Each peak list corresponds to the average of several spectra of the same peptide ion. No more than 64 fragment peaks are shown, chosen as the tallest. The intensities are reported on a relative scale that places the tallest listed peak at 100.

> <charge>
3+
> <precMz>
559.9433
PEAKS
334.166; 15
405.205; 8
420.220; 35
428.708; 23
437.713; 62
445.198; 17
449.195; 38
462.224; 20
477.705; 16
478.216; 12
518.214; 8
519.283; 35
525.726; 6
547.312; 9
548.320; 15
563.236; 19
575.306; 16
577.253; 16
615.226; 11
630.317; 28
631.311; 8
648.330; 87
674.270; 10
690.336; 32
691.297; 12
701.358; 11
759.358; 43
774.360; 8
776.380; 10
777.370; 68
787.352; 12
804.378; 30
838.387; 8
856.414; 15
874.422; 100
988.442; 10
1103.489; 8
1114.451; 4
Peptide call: IQYGIDNPEEVC(+57.02)IK, very high
Modifications: carbamidomethylation on C12; Formula: C73H116N18O25S; Calculated monoisotopic mass: 1676.8080 Da; Matched intensity: 83%; Protein's organism: Zea mays; Order not fixed by the main ion series: I1-Y3, C12-K14
Assigned peaks: y3 +C(+57.02)IK = 420.22, y4 +V = 519.28, y5 +E = 648.33, y6 +E = 777.37, y7 +P = 874.42, y7 2+ = 437.71, y8 +N = 988.44, y9 +D = 1103.49, b3 +IQY = 405.21, b4 +G = 462.22, b5 +I = 575.31, b6 +D = 690.34, b7 +N = 804.38, y5-H2O = 630.32, y5-NH3 = 631.31, y6-H2O = 759.36, y7-H2O = 856.41, y7-H2O 2+ = 428.71, b4-NH3 = 445.20, b7-NH3 = 787.35, a5 = 547.31, a7 = 776.38, internal-YGI = 334.17, internal-YGID = 449.20, internal-PEEVC(+57.02) = 615.23

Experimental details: The sample material stems from Zea mays. Fragmentation was carried out by CID.